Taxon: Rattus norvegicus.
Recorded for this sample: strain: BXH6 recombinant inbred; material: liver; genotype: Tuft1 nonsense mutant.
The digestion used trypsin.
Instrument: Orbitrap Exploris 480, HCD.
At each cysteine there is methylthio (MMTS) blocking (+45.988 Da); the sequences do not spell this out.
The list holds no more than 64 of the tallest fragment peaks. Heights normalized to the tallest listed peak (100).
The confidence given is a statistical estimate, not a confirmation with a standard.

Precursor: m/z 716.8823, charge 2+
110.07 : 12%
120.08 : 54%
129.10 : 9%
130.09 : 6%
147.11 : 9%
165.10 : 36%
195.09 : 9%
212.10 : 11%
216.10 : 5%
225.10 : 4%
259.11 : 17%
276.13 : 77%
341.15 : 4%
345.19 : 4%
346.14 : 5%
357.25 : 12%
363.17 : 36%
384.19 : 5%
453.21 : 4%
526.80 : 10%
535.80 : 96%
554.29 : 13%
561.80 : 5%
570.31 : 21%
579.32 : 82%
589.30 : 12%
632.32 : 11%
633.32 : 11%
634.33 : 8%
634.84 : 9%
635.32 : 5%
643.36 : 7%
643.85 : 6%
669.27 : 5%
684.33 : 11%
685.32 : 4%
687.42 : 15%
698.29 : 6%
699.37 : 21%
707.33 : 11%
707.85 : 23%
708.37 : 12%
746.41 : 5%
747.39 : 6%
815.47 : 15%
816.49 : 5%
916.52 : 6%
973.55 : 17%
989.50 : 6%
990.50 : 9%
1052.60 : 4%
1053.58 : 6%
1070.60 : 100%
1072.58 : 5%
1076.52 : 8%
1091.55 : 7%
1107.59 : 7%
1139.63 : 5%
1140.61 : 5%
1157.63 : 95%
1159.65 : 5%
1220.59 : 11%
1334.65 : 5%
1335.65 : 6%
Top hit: FQSPGTQSSRPIK (0.99)
PTMs: none
Molecular formula: C62H101N19O20
Calculated mass: 1431.7470 Da
Mass error: +2.1 ppm
Intensity explained: 71%
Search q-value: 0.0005
Taxon: Rattus norvegicus
Neutral mass: 1431.750 Da
Order not fixed by the main ion series: S8-R10, P11-I12
Peak identities:
110.07 : 12% ?
120.08 : 54% imm(F)
129.10 : 9% y1-H2O
130.09 : 6% y1-NH3
147.11 : 9% y1
165.10 : 36% ?
195.09 : 9% ?
212.10 : 11% ?
216.10 : 5% internal QS
225.10 : 4% ?
259.11 : 17% b2-NH3
276.13 : 77% b2
341.15 : 4% ?
345.19 : 4% ?
346.14 : 5% b3-NH3
357.25 : 12% y3
363.17 : 36% b3
384.19 : 5% internal PGTQ
453.21 : 4% ?
526.80 : 10% y10-H2O^2
535.80 : 96% y10^2
554.29 : 13% ?
561.80 : 5% ?
570.31 : 21% y11-H2O^2
579.32 : 82% y11^2
589.30 : 12% ?
632.32 : 11% ?
633.32 : 11% ?
634.33 : 8% ?
634.84 : 9% y12-NH3^2
635.32 : 5% b12-NH3^2
643.36 : 7% y12^2
643.85 : 6% ?
669.27 : 5% ?
684.33 : 11% ?
685.32 : 4% ?
687.42 : 15% y6
698.29 : 6% ?
699.37 : 21% ?
707.33 : 11% ?
707.85 : 23% ?
708.37 : 12% precursor-NH3^2
746.41 : 5% ?
747.39 : 6% ?
815.47 : 15% y7
816.49 : 5% ?
916.52 : 6% y8
973.55 : 17% y9
989.50 : 6% ?
990.50 : 9% ?
1052.60 : 4% y10-H2O
1053.58 : 6% y10-NH3
1070.60 : 100% y10
1072.58 : 5% ?
1076.52 : 8% b10
1091.55 : 7% ?
1107.59 : 7% ?
1139.63 : 5% y11-H2O
1140.61 : 5% y11-NH3
1157.63 : 95% y11
1159.65 : 5% ?
1220.59 : 11% ?
1334.65 : 5% ?
1335.65 : 6% ?